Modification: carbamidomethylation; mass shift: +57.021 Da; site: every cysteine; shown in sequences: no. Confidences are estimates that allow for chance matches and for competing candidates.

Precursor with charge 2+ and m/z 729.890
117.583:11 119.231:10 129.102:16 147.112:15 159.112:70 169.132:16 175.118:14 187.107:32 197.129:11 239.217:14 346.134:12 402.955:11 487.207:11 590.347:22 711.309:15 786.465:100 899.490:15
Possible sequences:
1. SVSGDNLPVGTTLAK (90%)
Modified residues: none | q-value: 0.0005 | Source protein: Novel STAND NTPase 5 domain-containing protein (NITMOv2_0746, A0A0K2G995) | Protein's organism: Nitrospira moscoviensis | Neutral mass: 1457.765 Da
Interpreted peaks:
| m/z | ion |
|---|---|
| 147.112 | y1 |
| 590.347 | y6 |
| 786.465 | y8 |
| 187.107 | b2 |
| 129.102 | y1-H2O |
| 159.112 | a2 |
| 169.132 | internal-PV-CO |
| 197.129 | internal-PV |

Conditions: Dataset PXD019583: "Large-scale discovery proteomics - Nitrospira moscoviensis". The sample under study is from Nitrospira moscoviensis. Sample conditions: run type: fraction series; strain: M-1; genome: NZ_CP011801.1; material: cells; medium: NOB mineral salts medium with nitrite; setting: membrane bioreactor, steady state; extract: soluble protein fraction, high pH reversed-phase fractionated; fraction: high pH fraction 8. The protein sample was treated with trypsin for digestion. Instrument = Q Exactive.